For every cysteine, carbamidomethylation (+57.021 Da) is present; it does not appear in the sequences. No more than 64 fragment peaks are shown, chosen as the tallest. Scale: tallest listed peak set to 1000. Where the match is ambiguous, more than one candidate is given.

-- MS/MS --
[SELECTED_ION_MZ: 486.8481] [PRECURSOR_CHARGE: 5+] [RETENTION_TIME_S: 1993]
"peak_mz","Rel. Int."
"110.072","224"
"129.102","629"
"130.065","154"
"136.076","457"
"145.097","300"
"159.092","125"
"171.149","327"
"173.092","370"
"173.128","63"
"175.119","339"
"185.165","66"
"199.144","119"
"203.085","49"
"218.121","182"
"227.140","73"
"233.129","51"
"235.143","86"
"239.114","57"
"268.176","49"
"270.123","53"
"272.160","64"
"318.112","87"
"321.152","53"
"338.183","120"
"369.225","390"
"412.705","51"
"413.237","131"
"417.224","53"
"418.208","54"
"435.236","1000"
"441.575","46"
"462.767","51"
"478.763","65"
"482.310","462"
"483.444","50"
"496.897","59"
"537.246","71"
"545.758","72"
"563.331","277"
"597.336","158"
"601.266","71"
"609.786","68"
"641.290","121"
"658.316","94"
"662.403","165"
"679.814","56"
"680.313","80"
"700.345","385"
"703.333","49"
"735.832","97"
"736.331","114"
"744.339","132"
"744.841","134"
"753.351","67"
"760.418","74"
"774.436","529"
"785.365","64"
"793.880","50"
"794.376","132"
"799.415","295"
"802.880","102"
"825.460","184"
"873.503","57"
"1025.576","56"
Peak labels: [(175.119, "y1"), (338.183, "y2"), (435.236, "y3"), (218.121, "y3++"), (563.331, "y4"), (662.403, "y5"), (825.460, "y6"), (413.237, "y6++"), (462.767, "y7++"), (1025.576, "y8"), (658.316, "b5"), (239.114, "b6+++"), (545.758, "b9++"), (609.786, "b10++"), (753.351, "b12++"), (802.880, "b13++"), (321.152, "y2-NH3"), (417.224, "y3-H2O"), (418.208, "y3-NH3"), (597.336, "y9-H2O++"), (268.176, "b2-NH3"), (641.290, "b5-NH3"), (537.246, "b9-NH3++"), (601.266, "b10-NH3++"), (744.339, "b12-H2O++"), (744.841, "b12-NH3++"), (793.880, "b13-H2O++"), (794.376, "b13-NH3++"), (110.072, "immonium H"), (136.076, "immonium Y"), (159.092, "immonium W")]
Best candidate: KREEDGHTHQWTVYVKPYR isolated at M+1
Probability correct: 90%
Share of listed intensity explained: 47%
Backbone bonds with an ion: 12 of 18
Source protein: YEATS domain-containing protein 4 (YEATS4, O95619)
Position in protein: 37-55
Species: Homo sapiens
Stretches of unproven order: K1-D5, H7-H9

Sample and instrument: In terms of species, the sample is from Homo sapiens. The proteins had been digested by trypsin. Which fragmentation method? HCD.